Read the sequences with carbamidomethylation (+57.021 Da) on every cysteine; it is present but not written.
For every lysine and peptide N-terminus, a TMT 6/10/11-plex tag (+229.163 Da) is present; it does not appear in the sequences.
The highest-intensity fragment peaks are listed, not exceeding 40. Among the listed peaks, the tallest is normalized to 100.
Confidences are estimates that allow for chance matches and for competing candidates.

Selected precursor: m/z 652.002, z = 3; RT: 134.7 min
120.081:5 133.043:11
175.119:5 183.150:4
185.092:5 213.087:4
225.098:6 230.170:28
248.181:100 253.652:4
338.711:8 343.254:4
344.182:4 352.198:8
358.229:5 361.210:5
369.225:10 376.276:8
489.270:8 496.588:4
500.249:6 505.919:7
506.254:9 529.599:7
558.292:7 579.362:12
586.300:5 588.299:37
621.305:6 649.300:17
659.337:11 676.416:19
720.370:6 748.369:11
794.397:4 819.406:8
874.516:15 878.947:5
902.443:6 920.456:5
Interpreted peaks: 133.043 [imm(C(cam))]; 175.119 [y(1)]; 230.170 [whole tag]; 338.711 [y(6)²⁺]; 352.198 [y(3)-NH3]; 361.210 [b(1)]; 369.225 [y(3)]; 489.270 [b(2)]; 579.362 [y(5)]; 621.305 [a(3)]; 649.300 [b(3)]; 676.416 [y(6)]; 720.370 [a(4)]; 748.369 [b(4)]; 819.406 [b(5)]; 874.516 [y(8)]; 902.443 [b(6)-H2O]; 920.456 [b(6)]
Assignment: MQCVATCPTPPLPPR
Estimated confidence: confident, 99%
Other contenders: none
Formula: C81[13C]4H141N22[15N]O23S3 | Backbone bonds with an ion: 11 of 14 | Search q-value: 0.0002 | Species: Homo sapiens

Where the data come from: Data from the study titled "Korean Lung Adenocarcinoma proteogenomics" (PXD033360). Origin (species): Homo sapiens. Conditions of this sample: material: lung tissue; clinical group: never-smoker lung adenocarcinoma without EGFR or ALK alteration; extract: tryptic peptides, high-pH reversed-phase fraction, global proteome; fraction: 24. Protease used: trypsin. Spectra from Q Exactive, fragmentation method HCD.